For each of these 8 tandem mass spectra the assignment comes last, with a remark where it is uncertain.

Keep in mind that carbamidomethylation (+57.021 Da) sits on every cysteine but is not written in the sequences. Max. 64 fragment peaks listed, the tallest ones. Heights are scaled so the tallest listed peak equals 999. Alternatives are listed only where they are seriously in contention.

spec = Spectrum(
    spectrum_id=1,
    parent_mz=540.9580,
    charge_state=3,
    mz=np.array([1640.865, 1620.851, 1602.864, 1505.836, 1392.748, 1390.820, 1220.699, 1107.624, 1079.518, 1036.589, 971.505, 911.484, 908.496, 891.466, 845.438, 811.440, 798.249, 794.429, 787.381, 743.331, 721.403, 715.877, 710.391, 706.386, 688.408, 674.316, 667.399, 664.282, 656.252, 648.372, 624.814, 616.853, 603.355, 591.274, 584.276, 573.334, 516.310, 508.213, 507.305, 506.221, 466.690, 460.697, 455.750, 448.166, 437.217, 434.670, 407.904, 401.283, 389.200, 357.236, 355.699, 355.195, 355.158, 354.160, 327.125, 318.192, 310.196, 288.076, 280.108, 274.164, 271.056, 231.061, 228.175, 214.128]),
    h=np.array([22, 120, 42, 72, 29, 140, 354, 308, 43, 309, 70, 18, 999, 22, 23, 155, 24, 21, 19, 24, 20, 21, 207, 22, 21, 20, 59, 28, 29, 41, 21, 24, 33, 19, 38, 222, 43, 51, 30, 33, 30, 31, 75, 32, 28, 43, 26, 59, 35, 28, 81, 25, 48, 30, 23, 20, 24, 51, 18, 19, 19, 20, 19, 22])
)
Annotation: y3 at 401.283, y4 at 516.310, y5 at 573.334, y6 at 710.391, y6 2+ at 355.699, y7 at 811.440, y8 at 908.496, y9 at 1036.589, y10 at 1107.624, y11 at 1220.699, y12 2+ at 667.399, y13 at 1390.820, y14 at 1505.836, b2 at 231.061, b9 at 911.484, y8-NH3 at 891.466, b3-NH3 at 271.056, internal PTHGD at 508.213
Best candidate: DN(deam)GLLAKPTHGDIIR [0.95]

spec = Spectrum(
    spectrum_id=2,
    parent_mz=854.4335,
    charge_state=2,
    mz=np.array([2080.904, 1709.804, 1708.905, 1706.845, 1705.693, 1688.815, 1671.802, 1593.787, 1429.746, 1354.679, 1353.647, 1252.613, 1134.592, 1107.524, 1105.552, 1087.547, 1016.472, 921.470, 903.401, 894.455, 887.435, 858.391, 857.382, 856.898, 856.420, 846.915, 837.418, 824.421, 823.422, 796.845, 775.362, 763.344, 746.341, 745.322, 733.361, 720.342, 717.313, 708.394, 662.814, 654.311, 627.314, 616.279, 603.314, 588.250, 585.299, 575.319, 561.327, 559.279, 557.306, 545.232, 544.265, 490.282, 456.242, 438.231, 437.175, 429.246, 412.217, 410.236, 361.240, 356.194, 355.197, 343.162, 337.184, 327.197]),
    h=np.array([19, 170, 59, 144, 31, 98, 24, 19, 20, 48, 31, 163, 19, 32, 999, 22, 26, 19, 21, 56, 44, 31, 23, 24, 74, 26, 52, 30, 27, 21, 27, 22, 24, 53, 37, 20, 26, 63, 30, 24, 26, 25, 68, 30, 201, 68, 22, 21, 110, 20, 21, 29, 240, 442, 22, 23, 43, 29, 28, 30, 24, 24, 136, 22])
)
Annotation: y3 at 361.240, y4 at 490.282, y5 at 561.327, y6 at 708.394, y7 at 823.422, y7 2+ at 412.217, y8 at 894.455, y10 at 1105.552, y11 at 1252.613, y12 at 1353.647, b3 at 355.197, b4 at 456.242, b5 at 603.314, y10-H2O at 1087.547, y10-H2O 2+ at 544.265, b3-H2O at 337.184, b4-H2O at 438.231, b5-H2O at 585.299, a3 at 327.197, a5 at 575.319, internal PNADF at 545.232
Best candidate: (+26)-LSQTFPNADFAEITK [0.85]

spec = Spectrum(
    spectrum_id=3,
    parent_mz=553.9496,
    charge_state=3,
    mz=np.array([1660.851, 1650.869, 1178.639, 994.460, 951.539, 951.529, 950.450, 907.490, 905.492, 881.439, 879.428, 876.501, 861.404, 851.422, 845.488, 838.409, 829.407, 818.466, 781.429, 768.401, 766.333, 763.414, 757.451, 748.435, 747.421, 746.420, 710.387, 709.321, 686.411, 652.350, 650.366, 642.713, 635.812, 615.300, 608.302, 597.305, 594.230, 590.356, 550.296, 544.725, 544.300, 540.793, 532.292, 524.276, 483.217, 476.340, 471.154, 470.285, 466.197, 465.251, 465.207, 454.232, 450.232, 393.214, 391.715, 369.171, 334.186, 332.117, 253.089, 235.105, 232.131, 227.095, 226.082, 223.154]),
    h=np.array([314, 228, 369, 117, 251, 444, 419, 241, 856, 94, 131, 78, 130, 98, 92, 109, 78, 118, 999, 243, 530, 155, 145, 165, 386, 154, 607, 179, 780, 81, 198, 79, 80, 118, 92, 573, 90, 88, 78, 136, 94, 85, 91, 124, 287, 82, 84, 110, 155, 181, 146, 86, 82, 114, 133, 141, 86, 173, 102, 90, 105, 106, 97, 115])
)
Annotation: y5 at 597.305, y6 at 710.387, y7 at 781.429, y9 at 951.539, y10 2+ at 540.793, y13 2+ at 652.350, b5 at 483.217, b7 at 709.321, b8 at 766.333, b9 at 879.428, b10 at 950.450, y4-NH3 at 465.251, y7-H2O at 763.414, y8-H2O at 876.501, b2-H2O at 226.082, b5-H2O at 465.207, b5-NH3 at 466.197, b9-H2O at 861.404, a9 at 851.422
Best candidate: QDLGS(-h2o)PEGIALDHLGR [0.70]; or QD(-h2o)LGSPEGIALDHLGR [0.15]
The doubt is over which residue is modified.

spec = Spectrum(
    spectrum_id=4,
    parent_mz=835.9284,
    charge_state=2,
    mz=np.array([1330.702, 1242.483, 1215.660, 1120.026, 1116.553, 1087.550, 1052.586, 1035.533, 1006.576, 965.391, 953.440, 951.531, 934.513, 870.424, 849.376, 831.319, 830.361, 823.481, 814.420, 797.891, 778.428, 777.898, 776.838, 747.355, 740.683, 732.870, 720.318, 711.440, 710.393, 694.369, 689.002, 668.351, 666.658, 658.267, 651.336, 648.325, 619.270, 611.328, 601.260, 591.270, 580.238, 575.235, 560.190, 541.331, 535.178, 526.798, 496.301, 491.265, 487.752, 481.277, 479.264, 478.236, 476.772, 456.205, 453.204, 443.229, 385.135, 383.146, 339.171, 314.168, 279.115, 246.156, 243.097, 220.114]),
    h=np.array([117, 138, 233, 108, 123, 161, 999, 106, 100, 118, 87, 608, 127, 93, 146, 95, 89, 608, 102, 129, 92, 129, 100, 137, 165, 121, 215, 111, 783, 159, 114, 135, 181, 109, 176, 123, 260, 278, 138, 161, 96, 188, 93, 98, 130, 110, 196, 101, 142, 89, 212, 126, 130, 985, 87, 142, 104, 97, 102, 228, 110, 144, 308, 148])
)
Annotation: y2 at 246.156, y4 at 496.301, y5 at 611.328, y6 at 710.393, y7 at 823.481, y8 at 951.531, y9 at 1052.586, y9 2+ at 526.798, y10 at 1215.660, b2 at 243.097, b4 at 456.205, b5 at 619.270, b6 at 720.318, y4-NH3 at 479.264, y8-NH3 at 934.513, b5-H2O at 601.260, b7-H2O at 830.361, a3 at 314.168
Best candidate: (+26)-TDVNYTQLVDLHAR [0.90]

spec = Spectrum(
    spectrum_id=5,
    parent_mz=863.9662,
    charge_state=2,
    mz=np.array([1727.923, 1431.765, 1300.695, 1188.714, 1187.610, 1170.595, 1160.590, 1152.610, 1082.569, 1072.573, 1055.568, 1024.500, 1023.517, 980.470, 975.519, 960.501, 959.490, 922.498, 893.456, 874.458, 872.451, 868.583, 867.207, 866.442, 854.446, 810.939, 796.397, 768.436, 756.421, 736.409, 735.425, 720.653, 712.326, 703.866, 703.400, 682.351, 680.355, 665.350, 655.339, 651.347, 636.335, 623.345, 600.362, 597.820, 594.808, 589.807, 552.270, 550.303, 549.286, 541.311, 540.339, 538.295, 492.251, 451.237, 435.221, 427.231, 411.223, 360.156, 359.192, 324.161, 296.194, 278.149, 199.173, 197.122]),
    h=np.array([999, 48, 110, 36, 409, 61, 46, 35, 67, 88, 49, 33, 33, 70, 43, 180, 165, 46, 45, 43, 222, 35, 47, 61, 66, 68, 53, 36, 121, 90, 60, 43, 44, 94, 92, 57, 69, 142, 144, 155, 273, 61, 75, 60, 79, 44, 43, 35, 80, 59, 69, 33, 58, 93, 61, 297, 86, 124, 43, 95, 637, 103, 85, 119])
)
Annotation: y2 at 278.149, y6 at 636.335, y8 at 872.451, y9 at 959.490, y10 at 1072.573, y11 at 1187.610, y12 at 1300.695, b3 at 296.194, b4 at 427.231, b6 at 655.339, b7 at 768.436, b11 2+ at 589.807, y8-H2O at 854.446, y10-NH3 at 1055.568, y11-NH3 at 1170.595, b11-H2O at 1160.590, b14-H2O at 1431.765, internal SHV at 324.161, internal SVAT at 359.192, internal MID at 360.156, y9 M+1 at 960.501
Best candidate: (+26)-LGVMIDLSHVSVATMK [0.90]

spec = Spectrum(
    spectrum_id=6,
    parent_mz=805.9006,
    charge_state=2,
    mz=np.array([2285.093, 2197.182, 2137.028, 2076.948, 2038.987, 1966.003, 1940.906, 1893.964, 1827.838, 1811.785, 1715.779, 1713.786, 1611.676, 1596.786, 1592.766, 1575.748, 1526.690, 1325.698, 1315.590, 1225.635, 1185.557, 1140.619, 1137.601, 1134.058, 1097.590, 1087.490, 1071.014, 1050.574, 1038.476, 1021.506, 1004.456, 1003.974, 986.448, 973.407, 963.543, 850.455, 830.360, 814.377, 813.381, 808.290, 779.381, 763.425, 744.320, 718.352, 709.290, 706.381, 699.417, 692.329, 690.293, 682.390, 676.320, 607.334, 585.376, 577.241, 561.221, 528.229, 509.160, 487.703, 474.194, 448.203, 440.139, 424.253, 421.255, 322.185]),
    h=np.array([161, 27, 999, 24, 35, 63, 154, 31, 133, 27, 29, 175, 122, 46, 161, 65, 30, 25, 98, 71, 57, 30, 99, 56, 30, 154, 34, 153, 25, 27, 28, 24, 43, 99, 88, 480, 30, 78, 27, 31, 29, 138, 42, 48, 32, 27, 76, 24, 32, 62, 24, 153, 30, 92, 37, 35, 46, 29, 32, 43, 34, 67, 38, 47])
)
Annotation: y2 at 322.185, y3 at 421.255, y4 at 607.334, y6 at 763.425, y7 at 850.455, y8 at 963.543, y9 at 1050.574, y10 at 1137.601, b5 at 474.194, b6 at 561.221, b11 at 1004.456, y13-NH3 2+ at 718.352, b8-NH3 at 744.320, b9-H2O at 830.360, b11-H2O at 986.448
Best candidate: GTNNSSSISGVWVFR [0.99]

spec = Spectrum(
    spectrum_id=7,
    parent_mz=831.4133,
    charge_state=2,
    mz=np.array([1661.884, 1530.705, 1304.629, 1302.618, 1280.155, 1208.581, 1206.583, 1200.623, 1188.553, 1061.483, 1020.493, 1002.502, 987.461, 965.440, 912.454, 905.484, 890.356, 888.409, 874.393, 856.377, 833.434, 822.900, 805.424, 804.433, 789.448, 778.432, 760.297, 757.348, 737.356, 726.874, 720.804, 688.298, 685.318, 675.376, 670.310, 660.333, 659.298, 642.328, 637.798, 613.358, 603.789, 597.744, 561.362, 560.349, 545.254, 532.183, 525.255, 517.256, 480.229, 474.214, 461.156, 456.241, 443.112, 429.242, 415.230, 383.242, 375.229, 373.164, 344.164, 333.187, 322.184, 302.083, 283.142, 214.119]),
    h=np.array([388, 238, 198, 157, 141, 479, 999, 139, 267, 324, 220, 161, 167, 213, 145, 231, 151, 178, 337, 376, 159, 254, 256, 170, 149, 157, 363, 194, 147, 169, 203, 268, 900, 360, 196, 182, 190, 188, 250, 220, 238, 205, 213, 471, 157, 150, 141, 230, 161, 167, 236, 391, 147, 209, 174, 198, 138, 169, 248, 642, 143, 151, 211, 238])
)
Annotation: y2 at 333.187, y4 at 560.349, y5 at 675.376, y6 at 804.433, y7 at 905.484, y8 at 1020.493, y9 at 1206.583, y9 2+ at 603.789, y10 2+ at 660.333, b2 at 214.119, b4 at 456.241, b5 at 642.328, b6 at 757.348, b8 at 987.461, y3-NH3 at 415.230, y8-H2O at 1002.502, y9-H2O at 1188.553, y10-NH3 at 1302.618, p-NH3 2+ at 822.900, internal TEDK at 474.214
Best candidate: NVEIWDTEDKVWK [0.99]

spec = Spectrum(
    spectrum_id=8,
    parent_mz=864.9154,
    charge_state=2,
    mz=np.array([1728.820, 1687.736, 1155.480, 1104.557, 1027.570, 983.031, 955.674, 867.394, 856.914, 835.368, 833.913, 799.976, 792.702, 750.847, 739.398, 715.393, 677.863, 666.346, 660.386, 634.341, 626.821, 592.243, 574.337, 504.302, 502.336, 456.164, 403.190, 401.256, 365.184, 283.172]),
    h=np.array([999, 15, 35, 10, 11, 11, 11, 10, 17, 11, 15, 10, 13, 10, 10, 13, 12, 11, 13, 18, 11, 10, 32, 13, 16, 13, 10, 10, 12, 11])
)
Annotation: y5 at 574.337, b11 at 1155.480, p at 1728.820
Best candidate: GFGTDEQAIVDVVSNR, carrying a sodium ion in place of a proton (+21.982 Da) at an undetermined site [0.25]

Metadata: Organism(s): Mus musculus. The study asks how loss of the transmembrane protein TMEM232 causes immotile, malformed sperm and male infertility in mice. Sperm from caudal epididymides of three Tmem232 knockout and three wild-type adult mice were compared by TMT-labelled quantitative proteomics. Proteins were cut into peptides with trypsin. Analysis was carried out on timsTOF Pro. Fragment m/z values are singly charged equivalents where a charge could be assigned, and as recorded otherwise.